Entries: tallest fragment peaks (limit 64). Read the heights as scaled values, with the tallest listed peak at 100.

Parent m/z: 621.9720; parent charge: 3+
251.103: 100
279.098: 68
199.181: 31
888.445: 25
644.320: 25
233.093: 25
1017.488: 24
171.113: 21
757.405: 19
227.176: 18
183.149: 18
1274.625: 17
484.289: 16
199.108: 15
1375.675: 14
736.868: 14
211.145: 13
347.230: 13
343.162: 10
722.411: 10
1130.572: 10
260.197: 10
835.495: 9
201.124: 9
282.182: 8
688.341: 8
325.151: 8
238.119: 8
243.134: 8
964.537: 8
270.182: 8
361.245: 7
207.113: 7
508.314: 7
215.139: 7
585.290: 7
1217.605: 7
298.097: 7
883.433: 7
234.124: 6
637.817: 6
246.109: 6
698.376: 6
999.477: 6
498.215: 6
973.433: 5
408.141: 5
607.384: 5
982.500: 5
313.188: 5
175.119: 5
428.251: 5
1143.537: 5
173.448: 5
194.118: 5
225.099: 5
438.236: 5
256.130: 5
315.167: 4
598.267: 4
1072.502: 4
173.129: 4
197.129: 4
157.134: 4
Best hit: YDLPTGSLEMLC(cam)HSLK
Reliability: confident, 99%
Alternatives: none in contention
Elemental formula: C81H130N20O26S2 | Mass error: +1.9 ppm | Bond coverage: 13 of 15 | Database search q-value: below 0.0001 | Precursor neutral mass: 1862.894 Da
Assignments:
171.113	internal-PT-CO
173.129	internal-SL-CO
183.149	internal-LP-CO
199.108	internal-PT
201.124	internal-SL
211.145	internal-LP
215.139	internal-LE-CO
225.099	internal-HS
238.119	internal-PTG-H2O
243.134	internal-LE
246.109	internal-TGS
251.103	a2
256.130	internal-PTG
260.197	y2
279.098	b2
298.097	internal-C(cam)H
343.162	internal-PTGS
347.230	y3
484.289	y4
498.215	internal-LC(cam)HS
585.290	internal-PTGSLE
637.817	y11^2
644.320	y5
688.341	y12^2
736.868	y13^2
757.405	y6
888.445	y7
999.477	y8-H2O
1017.488	y8
1130.572	y9
1217.605	y10
1274.625	y11
1375.675	y12

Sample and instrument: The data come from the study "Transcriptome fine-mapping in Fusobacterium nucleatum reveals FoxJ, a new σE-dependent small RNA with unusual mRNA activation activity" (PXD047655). Sample species: Fusobacterium nucleatum subsp. nucleatum ATCC 23726. Sample conditions: strain: ATCC 23726; material: cells; genome: NZ_CP028109.1. Digest: trypsin. The instrument was Orbitrap Fusion, and the fragmentation method was HCD.